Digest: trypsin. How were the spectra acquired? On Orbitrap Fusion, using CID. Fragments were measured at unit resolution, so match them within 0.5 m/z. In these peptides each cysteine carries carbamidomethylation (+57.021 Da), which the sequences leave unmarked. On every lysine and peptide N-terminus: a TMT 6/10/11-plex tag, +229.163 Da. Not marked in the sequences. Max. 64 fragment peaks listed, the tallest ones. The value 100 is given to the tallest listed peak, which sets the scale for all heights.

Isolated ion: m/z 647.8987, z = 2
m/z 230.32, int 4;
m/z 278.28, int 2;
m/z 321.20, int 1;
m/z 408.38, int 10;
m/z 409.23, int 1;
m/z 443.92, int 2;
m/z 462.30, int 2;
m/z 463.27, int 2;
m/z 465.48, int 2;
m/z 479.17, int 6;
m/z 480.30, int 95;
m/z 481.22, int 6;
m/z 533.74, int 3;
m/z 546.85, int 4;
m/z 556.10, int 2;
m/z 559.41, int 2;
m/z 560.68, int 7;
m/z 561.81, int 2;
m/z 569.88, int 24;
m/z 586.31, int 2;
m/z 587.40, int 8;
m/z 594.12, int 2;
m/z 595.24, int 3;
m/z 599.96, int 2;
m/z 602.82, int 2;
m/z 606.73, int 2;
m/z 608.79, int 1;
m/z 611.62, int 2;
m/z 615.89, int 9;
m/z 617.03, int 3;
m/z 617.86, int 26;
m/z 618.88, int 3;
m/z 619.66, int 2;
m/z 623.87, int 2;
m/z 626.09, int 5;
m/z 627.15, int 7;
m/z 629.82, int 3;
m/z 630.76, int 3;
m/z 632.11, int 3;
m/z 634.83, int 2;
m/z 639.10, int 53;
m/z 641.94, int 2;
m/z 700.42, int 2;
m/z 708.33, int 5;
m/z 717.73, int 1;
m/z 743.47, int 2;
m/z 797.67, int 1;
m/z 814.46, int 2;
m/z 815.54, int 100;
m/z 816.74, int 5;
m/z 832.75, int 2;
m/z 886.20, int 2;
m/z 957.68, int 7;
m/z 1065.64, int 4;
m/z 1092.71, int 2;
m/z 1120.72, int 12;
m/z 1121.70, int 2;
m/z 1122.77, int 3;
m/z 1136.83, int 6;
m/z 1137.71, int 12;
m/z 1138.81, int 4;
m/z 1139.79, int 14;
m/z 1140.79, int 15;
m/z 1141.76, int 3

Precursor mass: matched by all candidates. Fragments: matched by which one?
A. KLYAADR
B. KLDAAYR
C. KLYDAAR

B.

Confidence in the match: near certain, 99%
Assignments:
480.30	y4
481.22	y4 13C
587.40	b1
595.24	y5
639.10	prec-H2O²⁺
708.33	y6
815.54	b3
816.74	b3 13C
957.68	b5
1120.72	b6
1121.70	b6 13C